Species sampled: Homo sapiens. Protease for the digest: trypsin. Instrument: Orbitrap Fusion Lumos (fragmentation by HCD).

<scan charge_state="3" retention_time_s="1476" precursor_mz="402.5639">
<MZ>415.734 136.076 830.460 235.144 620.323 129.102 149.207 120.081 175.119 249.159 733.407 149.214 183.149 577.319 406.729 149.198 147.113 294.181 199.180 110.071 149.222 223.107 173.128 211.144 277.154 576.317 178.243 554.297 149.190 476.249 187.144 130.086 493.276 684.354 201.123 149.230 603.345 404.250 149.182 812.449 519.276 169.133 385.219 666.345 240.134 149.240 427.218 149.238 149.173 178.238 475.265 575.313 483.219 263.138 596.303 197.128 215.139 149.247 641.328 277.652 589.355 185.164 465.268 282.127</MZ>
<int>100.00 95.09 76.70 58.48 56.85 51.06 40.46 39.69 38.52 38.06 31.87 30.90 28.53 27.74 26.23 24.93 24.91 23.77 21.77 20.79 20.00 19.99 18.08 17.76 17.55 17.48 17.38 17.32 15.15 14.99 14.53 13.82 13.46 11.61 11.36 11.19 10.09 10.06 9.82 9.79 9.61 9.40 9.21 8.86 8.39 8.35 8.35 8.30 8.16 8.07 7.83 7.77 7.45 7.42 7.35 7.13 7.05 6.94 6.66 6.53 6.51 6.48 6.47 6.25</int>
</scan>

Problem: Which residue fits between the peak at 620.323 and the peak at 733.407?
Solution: Gap: 113.084 | Match: leucine or isoleucine (L/I) | Residue mass: 113.084

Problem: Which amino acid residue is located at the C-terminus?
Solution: K (lysine).

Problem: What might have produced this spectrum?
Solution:
#1 IYVPLTDKEK | 99%

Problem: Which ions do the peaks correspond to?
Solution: {"415.734": "y7^2+", "136.076": "Imm-Y", "830.460": "y7", "620.323": "y5", "129.102": "y1-H2O", "249.159": "a2", "733.407": "y6", "406.729": "y7-H2O^2+", "147.113": "y1", "277.154": "b2", "130.086": "y1-NH3", "684.354": "int(PLTDKE)", "603.345": "precursor^2+", "404.250": "y3", "812.449": "y7-H2O", "519.276": "y4", "427.218": "int(PLTD)", "465.268": "y8^2+"}

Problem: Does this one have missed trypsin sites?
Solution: 1, namely after K8.

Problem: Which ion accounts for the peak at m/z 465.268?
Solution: The signal at m/z 465.268 is annotated y8^2+: the last 8 residues (VPLTDKEK), charge 2+.

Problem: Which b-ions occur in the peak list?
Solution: b2.